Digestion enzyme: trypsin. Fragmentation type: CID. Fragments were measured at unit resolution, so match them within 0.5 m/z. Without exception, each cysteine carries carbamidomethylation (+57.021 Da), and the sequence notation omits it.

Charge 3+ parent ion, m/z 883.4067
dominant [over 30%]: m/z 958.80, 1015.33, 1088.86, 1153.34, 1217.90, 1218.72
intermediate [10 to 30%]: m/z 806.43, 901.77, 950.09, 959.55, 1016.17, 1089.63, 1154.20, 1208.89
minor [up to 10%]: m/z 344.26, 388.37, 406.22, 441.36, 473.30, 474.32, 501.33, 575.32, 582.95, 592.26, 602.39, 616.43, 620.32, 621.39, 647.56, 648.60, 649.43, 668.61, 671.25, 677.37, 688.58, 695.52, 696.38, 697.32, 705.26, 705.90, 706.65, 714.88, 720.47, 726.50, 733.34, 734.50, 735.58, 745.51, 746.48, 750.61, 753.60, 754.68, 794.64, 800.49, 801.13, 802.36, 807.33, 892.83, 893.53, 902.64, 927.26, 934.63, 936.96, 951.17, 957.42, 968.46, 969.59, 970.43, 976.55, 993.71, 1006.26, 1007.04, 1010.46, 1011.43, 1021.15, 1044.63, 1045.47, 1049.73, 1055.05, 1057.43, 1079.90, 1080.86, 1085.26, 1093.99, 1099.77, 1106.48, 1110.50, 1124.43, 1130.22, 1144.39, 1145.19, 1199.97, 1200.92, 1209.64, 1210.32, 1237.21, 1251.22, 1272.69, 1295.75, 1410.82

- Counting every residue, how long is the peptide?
  A total of 22 residues.

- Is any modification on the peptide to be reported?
  No.

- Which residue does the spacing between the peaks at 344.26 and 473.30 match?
  The observed gap, 129.04, agrees with the residue mass of glutamate (E), 129.04.

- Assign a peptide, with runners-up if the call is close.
  1) DVEEFLNYLDDMDDTHRVHATI (near certain)

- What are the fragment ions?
  958.80 y16²⁺ | 1015.33 y17²⁺ | 1088.86 y18²⁺ | 1217.90 y20²⁺ | 1153.34 y19²⁺ | 901.77 y15²⁺ | 806.43 b20³⁺ or y20-H2O³⁺ | 1208.89 b20²⁺ or y20-H2O²⁺ | 800.49 b13²⁺ | 733.34 b6 | 473.30 b4 | 620.32 b5 | 648.60 y11²⁺ | 705.90 y12²⁺ | 1055.05 b17²⁺ | 1010.46 b8 | 934.63 y8 | 734.50 b6 iso1 | 344.26 b3 | 696.38 y6 | 1049.73 y9 | 621.39 b5 iso1 | 474.32 b4 iso1 | 1011.43 b8 iso1

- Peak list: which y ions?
  y6, y8, y9, y11, y12, y15, y16, y17, y18, y19 and y20.

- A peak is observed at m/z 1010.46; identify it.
  The annotation at m/z 1010.46 is b8, which stands for the first 8 residues (DVEEFLNY), charge 1+.

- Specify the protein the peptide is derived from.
  Probable transcriptional regulatory protein Bd1964 (Bd1964, P62033, Bdellovibrio bacteriovorus), residues 211 to 232.

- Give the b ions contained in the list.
  b3, b4, b5, b6, b8, b13 and b17.